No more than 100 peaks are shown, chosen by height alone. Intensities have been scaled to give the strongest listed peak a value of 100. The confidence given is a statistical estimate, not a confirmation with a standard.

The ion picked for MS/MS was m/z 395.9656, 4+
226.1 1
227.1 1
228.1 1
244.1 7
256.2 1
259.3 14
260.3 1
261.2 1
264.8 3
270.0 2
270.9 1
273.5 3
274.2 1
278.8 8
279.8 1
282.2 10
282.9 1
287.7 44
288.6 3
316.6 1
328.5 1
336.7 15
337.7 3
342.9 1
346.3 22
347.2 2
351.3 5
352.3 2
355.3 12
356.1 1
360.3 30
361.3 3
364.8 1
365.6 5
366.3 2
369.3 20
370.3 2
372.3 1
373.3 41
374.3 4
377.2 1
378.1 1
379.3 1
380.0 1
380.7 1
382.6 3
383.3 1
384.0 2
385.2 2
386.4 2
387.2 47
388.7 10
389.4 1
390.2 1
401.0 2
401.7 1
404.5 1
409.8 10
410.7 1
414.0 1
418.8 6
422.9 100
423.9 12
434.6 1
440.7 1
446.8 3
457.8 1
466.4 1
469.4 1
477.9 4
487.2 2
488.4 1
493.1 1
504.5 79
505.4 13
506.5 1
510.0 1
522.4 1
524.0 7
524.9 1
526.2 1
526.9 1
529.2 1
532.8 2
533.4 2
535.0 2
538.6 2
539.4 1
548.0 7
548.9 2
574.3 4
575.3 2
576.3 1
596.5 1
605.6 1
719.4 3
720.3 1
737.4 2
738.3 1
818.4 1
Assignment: SRQDSYVLDTLRK
Match probability: 99%
Modified residues: none
Formula: C67H113N21O23
Error: +0.9 ppm
Matched intensity: 64%
Bond coverage: 5 of 12
Order taken from the database: S1-D4, L8-D9, T10-K13
Fragment ions: 259.3 [y4 2+]; 282.2 [y7 3+]; 287.7 [b5 2+]; 336.7 [y8 3+]; 355.3 [b3-NH3]; 356.1 [b3-NH3 13C]; 360.3 [b6-H2O 2+]; 369.3 [b6 2+]; 373.3 [y6 2+]; 409.8 [b7-H2O 2+]; 418.8 [b7 2+]; 422.9 [y7 2+]; 487.2 [b4]; 488.4 [b4 13C]; 504.5 [y8 2+]; 532.8 [b9 2+]; 548.0 [y9 2+]; 574.3 [b5]; 575.3 [b5 13C]; 719.4 [b6-H2O]; 720.3 [b6-H2O 13C]

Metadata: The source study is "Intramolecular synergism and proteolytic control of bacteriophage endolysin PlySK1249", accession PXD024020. The study covers Streptococcus agalactiae FSL S3-026 and Streptococcus dysgalactiae subsp. equisimilis SK1249. The protease used was trypsin. The fragment scans are low resolution (about ±0.5 m/z).